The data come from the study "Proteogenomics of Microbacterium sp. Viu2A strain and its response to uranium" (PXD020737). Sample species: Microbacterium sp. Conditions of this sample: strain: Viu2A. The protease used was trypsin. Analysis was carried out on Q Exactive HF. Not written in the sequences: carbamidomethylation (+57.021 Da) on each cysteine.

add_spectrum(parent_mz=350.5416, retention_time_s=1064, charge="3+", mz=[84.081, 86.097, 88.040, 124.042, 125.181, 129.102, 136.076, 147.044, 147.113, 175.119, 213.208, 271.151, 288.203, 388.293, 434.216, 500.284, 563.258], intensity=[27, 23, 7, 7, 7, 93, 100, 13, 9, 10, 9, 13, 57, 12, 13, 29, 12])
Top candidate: NRYEVLKK
Assignment confidence: 99%
Formula: C47H80N14O13
Calculated mass: 1048.6029 Da
Explained intensity: 68%
Bonds covered: 5 of 7
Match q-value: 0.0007
Protein: Probable malate:quinone oxidoreductase (mqo, A0A4Y4B1B1)
Residues: 128-135
Observed mass: 1048.603 Da
Interpreted peaks: immonium K-NH3 = 84.081, immonium L/I = 86.097, y1-H2O = 129.102, immonium Y = 136.076, y1 = 147.113, b2 = 271.151, y3 = 388.293, b3 = 434.216, b4 = 563.258